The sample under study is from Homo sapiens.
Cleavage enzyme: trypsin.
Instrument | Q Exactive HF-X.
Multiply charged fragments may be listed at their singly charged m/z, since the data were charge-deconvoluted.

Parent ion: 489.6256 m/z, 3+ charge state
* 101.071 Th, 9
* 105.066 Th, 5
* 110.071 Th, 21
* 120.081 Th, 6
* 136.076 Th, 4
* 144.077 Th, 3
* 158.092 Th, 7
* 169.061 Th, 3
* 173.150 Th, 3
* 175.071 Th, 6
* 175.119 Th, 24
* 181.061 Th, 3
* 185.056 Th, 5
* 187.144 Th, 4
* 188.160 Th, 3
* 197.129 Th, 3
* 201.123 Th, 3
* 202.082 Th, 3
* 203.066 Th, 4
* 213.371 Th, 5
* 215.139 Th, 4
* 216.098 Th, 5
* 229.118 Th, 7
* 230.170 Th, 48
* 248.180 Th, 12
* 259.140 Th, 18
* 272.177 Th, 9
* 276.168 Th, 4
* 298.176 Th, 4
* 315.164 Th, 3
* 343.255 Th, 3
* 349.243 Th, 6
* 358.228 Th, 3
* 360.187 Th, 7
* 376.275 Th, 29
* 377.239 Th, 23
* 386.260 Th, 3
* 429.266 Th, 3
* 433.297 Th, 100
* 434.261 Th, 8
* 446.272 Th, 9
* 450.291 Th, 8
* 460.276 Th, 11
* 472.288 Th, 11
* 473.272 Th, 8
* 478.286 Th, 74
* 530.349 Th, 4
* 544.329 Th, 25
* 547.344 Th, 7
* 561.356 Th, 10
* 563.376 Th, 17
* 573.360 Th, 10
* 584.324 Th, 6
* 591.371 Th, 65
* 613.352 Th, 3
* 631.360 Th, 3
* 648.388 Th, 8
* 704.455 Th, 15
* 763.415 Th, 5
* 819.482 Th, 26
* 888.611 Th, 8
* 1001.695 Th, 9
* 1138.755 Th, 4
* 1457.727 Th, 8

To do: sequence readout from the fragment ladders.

For the precursor at m/z 489.6256 in charge state 3+, the neutral mass is 1465.855 Da.

y ions, from the C-terminus, starting at water plus a proton (19.018):
y1 376.275: +357.257 = K(+229.16)
y2 433.297: +57.022 = G
y3 561.356: +128.059 = Q
y4 648.388: +87.032 = S
y5 763.415: +115.027 = D
Subtract the last y ion from the whole peptide (MH+): 703.45 = an unresolved gap

b series, read from the N-terminus, beginning at a proton (1.007):
b1 377.239: +376.232 = F with the terminal +229.16
b2 478.286: +101.047 = T
b3 591.371: +113.085 = L/I
b4 704.455: +113.084 = L/I
b5 819.482: +115.027 = D

So the match is (tmt)-FTILDSQGK(tmt), and its mass works out to 1465.855 Da. The masses do not tell L from I, so that choice is not read from the ladders.

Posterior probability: 99%
Ion assignments: 433.30 [y2]; 478.29 [b2]; 591.37 [b3]; 230.17 [tag ion]; 376.28 [y1]; 819.48 [b5]; 544.33 [y3-NH3]; 377.24 [b1]; 563.38 [a3]; 704.46 [b4]; 460.28 [b2-H2O]; 561.36 [y3]; 573.36 [b3-H2O]; 101.07 [Imm-Q]; 450.29 [a2]; 648.39 [y4]; 229.12 [LD internal]; 349.24 [a1]; 120.08 [Imm-F]; 175.07 [DS-CO internal]; 763.42 [y5]; 216.10 [SQ internal]; 185.06 [DS-H2O internal]; 203.07 [DS internal]; 215.14 [TI internal]; 187.14 [TI-CO internal]; 631.36 [y4-NH3]; 197.13 [TI-H2O internal]; 201.12 [LD-CO internal]